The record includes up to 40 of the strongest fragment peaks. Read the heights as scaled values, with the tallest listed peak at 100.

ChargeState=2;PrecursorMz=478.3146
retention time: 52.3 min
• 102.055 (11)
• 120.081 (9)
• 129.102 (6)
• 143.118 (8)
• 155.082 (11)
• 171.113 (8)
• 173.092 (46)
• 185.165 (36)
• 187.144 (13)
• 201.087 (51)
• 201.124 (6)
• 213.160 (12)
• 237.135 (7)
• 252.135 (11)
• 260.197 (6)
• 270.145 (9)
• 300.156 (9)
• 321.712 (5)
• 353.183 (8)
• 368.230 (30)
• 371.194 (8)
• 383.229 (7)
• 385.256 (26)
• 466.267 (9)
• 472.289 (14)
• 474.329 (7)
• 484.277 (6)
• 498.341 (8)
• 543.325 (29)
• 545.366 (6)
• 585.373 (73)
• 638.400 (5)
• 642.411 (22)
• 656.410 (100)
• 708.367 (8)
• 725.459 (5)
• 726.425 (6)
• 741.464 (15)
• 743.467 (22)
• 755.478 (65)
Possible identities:
1. IVTPATILK: 99%
Modified residues: none
Calculated monoisotopic mass: 954.6114 Da
Precursor mass error: +3.4 ppm
Bonds covered: 5 of 8
Source protein: Branched-chain-amino-acid aminotransferase, cytosolic (BCAT1, P54687)
Measured neutral mass: 954.615 Da
Order taken from the database: I1-V2, T6-I7, L8-K9
Marked peaks: 129.102 (y(1)-H2O+), 185.165 (a(2)+), 213.160 (b(2)+), 260.197 (y(2)+), 321.712 (y(6)++), 474.329 (y(4)+), 545.366 (y(5)+), 725.459 (y(7)-H2O+), 743.467 (y(7)+)
Probable co-eluting peptide: AEVASLPRL/2 at m/z 478.28, with 201.087 (b(2)+), 300.156 (b(3)+), 371.194 (b(4)+), 385.256 (y(3)+), 498.341 (y(4)+), 585.373 (y(5)+), 656.410 (y(6)+), 755.478 (y(7)+)

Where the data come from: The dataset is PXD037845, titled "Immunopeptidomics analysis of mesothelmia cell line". Sample origin: Homo sapiens. HLA class I immunopeptidome of a patient-derived epithelioid mesothelioma cell line, explored to find candidate tumor antigens (cancer testis antigens, endogenous retrovirus-derived and modified peptides) for vaccines. HLA-I peptides were immunoprecipitated from one cell line and fractionated into 10 pooled RP-HPLC fractions, each analysed by LC-MS/MS. Undigested sample; no protease applied. Data acquired on Orbitrap Fusion.